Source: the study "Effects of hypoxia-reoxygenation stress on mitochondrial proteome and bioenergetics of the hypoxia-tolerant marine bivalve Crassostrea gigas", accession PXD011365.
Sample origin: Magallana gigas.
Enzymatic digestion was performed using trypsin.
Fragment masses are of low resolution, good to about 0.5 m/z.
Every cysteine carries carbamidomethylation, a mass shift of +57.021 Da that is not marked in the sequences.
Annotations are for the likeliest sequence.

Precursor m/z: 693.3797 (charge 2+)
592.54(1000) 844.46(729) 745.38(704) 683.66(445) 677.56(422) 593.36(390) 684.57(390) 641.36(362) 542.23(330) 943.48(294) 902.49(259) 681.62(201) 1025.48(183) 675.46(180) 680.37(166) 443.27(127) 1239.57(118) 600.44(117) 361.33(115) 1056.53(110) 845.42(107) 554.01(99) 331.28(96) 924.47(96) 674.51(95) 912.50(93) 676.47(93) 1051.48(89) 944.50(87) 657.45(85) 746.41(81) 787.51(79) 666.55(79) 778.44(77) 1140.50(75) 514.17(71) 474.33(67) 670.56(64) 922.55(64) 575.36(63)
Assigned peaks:
y3	361.33
y4	474.33
y7	745.38
y8	844.46
y9	943.48
y10	1056.53
b4	443.27
b5	542.23
b6	641.36
b9	912.50
b10	1025.48
b11	1140.50
b12	1239.57
b7-H2O	680.37
a5	514.17
y7 iso1	746.41
y8 iso1	845.42
y9 iso1	944.50
Potential peptides:
- AEELVVGDVIDVK	confident, 99%
Mods: none; Error: -0.1 ppm; Intensity explained: 46%; Observed mass: 1384.745 Da; Residues whose order the peaks leave open: A1-E3, G7-V9